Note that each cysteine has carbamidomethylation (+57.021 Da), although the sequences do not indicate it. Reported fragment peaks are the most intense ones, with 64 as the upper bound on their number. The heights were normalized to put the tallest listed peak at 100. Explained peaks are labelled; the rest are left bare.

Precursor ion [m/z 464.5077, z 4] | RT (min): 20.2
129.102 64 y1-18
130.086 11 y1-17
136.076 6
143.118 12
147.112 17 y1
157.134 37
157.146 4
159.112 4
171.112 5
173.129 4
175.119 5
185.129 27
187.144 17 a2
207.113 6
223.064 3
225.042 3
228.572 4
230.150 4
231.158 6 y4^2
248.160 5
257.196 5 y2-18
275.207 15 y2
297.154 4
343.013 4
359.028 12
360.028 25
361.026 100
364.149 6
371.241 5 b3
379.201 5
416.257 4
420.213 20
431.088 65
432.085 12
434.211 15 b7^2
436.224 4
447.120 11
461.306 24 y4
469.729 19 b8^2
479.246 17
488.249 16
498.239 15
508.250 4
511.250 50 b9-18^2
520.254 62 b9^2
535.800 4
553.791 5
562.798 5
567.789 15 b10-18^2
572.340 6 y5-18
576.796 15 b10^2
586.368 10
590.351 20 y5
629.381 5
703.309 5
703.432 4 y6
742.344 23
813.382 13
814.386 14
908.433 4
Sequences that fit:
1. TIRPM[+15.9949]DHATILESVKK - 99%
Calculated mass: 1854.0033 Da
Error: -0.9 ppm
Protein: Pyruvate dehydrogenase E1 component subunit beta (CCNA_01800, A0A0H3C950)
Protein positions: 362-377
Measured neutral mass: 1854.002 Da
Stretches of unproven order: T1-R3, P4-H7, S13-V14

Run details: The analysed material came from Caulobacter vibrioides. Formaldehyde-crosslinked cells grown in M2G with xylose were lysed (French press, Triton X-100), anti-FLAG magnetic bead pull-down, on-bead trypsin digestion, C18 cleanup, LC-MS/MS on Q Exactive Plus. Sample details: strain: NA1000 derivative; material: cells; extract: anti-FLAG co-immunoprecipitation after formaldehyde crosslinking. Proteins were subjected to digestion with trypsin. Recorded with HCD fragmentation (instrument: Q Exactive Plus).